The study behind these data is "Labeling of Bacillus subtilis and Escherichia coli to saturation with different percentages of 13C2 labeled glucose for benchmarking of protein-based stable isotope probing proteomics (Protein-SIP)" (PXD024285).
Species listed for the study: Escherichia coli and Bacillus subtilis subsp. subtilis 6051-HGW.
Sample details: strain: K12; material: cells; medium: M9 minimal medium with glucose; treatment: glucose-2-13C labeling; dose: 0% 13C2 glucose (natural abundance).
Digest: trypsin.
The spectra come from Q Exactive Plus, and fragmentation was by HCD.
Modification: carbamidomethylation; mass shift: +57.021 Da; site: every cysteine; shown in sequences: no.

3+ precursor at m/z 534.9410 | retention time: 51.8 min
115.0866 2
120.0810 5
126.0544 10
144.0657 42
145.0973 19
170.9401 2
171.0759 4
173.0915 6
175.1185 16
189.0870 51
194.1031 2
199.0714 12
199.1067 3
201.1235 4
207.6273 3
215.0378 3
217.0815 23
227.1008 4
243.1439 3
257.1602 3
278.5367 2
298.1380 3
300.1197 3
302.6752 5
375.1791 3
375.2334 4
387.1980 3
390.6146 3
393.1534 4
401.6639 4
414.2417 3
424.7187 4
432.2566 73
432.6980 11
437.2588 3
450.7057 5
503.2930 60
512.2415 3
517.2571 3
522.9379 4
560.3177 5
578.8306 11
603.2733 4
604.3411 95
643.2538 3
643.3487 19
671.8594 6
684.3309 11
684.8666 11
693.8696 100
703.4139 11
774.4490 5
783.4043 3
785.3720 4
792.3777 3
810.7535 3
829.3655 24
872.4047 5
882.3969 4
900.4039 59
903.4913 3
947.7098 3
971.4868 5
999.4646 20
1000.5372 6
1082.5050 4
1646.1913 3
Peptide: DTTERPEAVTAGTVR
Match confidence: 99%
PTMs: none; Elemental formula: C65H111N21O26; Intensity explained: 81%; Bonds covered: 12 of 14; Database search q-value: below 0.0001; From protein: UDP-N-acetylglucosamine 2-epimerase (wecB, Q8XAR8); Location: 309-323; Order not fixed by the main ion series: D1-T2, T13-V14
Annotation:
| m/z | ion |
|---|---|
| 175.1185 | y1 |
| 375.2334 | y3 |
| 432.2566 | y4 |
| 503.2930 | y5 |
| 604.3411 | y6 |
| 302.6752 | y6 2+ |
| 703.4139 | y7 |
| 774.4490 | y8 |
| 903.4913 | y9 |
| 1000.5372 | y10 |
| 578.8306 | y11 2+ |
| 643.3487 | y12 2+ |
| 693.8696 | y13 2+ |
| 217.0815 | b2 |
| 603.2733 | b5 |
| 829.3655 | b7 |
| 900.4039 | b8 |
| 450.7057 | b8 2+ |
| 999.4646 | b9 |
| 257.1602 | y2-NH3 |
| 414.2417 | y4-H2O |
| 207.6273 | y4-H2O 2+ |
| 243.1439 | y5-H2O 2+ |
| 684.8666 | y13-H2O 2+ |
| 199.0714 | b2-H2O |
| 300.1197 | b3-H2O |
| 882.3969 | b8-H2O |
| 1082.5050 | b10-H2O |
| 189.0870 | a2 |
| 872.4047 | a8 |
| 145.0973 | int(TA-CO) |
| 173.0915 | int(TA) |
| 199.1067 | int(PE-CO) |
| 201.1235 | int(VT) |
| 227.1008 | int(PE) |
| 298.1380 | int(PEA) |
| 387.1980 | int(TER) |